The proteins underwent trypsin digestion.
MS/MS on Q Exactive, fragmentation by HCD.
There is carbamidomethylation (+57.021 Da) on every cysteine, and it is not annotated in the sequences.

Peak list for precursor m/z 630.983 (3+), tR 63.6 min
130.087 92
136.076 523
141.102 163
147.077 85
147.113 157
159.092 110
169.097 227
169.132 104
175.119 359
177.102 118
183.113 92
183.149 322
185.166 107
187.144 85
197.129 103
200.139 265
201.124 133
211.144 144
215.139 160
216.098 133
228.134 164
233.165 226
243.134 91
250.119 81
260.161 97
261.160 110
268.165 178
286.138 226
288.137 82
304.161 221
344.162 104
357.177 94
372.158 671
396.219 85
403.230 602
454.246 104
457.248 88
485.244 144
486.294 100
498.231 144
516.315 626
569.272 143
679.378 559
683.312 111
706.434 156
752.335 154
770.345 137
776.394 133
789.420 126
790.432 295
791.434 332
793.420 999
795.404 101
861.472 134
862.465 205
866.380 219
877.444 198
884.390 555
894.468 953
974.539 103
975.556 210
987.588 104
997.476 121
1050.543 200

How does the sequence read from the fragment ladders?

A neutral mass of 1889.927 Da follows from the precursor at m/z 630.983 with charge 3+.

In the y series, reading runs from the C-terminus and begins at water plus a proton (19.018):
y1 175.119: +156.101 = R
y2 304.161: +129.042 = E
y3 403.230: +99.069 = V
y4 516.315: +113.085 = L/I
y5 679.378: +163.063 = Y
y6 793.420: +114.042 = N
y7 894.468: +101.048 = T
Between the last y ion and the whole peptide (MH+): 996.47 = an unassigned stretch

Reading the b ions from the N-terminus, with a proton (1.007) as the start:
b2 169.097: +168.090 = a mass that would fit A + P
b3 268.165: +99.068 = V
b4 454.246: +186.081 = W
b5 569.272: +115.026 = D
b 683.312: +114.040 = possibly N, or G + G
b 770.345: +87.033 = S
b 884.390: +114.045 = N
b 997.476: +113.086 = L/I

What the steps support is {168.090}VWD{114.040}SNLTNYLVER; they leave the rest open. L = Leu or Ile.

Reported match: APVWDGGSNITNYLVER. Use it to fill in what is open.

168.090: AP, 168.090 by calculation
114.040: GG, 114.043 by calculation
Calculated mass 1889.927 Da; observed 1889.927 Da.

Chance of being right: 98%
Annotated peaks: 136.076 [immonium Y], 141.102 [a2], 159.092 [immonium W], 169.097 [b2], 169.132 [internal PV-CO], 175.119 [y1], 187.144 [internal IT-CO], 197.129 [internal PV], 200.139 [internal NI-CO], 215.139 [internal IT], 216.098 [internal TN], 228.134 [internal NI], 268.165 [b3], 304.161 [y2], 403.230 [y3], 454.246 [b4], 498.231 [internal PVWD], 516.315 [y4], 569.272 [b5], 679.378 [y5], 683.312 [b7], 752.335 [b8-H2O], 770.345 [b8], 776.394 [y6-NH3], 793.420 [y6], 866.380 [b9-H2O], 877.444 [y7-NH3], 884.390 [b9], 894.468 [y7], 997.476 [b10]